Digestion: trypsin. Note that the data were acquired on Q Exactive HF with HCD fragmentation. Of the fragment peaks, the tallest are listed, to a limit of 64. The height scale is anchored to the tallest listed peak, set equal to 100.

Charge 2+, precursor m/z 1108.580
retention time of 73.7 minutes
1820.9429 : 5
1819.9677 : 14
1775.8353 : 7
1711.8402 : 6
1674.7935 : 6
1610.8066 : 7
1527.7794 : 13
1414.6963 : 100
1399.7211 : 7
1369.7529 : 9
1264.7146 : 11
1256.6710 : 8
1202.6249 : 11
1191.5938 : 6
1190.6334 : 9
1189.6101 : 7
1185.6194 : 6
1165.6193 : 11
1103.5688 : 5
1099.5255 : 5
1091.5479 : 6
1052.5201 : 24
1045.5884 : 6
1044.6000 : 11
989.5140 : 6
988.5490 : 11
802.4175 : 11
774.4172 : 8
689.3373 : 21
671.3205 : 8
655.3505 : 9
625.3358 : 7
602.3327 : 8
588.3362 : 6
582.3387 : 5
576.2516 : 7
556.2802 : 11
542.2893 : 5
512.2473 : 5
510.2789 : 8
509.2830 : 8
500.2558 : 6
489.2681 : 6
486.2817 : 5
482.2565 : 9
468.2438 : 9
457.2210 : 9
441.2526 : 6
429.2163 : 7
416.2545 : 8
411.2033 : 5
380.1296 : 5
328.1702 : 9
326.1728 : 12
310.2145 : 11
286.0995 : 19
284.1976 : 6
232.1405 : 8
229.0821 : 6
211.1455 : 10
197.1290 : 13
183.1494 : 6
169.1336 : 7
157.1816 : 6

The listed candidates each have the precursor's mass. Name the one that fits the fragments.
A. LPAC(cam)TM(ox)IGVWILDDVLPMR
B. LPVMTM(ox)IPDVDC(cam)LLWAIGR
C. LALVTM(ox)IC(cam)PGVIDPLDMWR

B, sequence LPVMTM(ox)IPDVDC(cam)LLWAIGR. The b and y ions that match come to 1 for A, 13 for B and 1 for C.

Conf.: 95%
Fragment annotation: 232.1405 -> y2 | 416.2545 -> y4 | 602.3327 -> y5 | 988.5490 -> y8 | 1103.5688 -> y9 | 1202.6249 -> y10 | 1414.6963 -> y12 | 1527.7794 -> y13 | 211.1455 -> b2 | 310.2145 -> b3 | 441.2526 -> b4 | 689.3373 -> b6 | 802.4175 -> b7 | 1185.6194 -> y10-17 | 625.3358 -> b6-64 | 671.3205 -> b6-18 | 183.1494 -> a2 | 326.1728 -> internal IPD | 328.1702 -> internal PVM | 380.1296 -> internal MTM(ox) | 429.2163 -> internal PVMT | 576.2516 -> internal PVMTM(ox)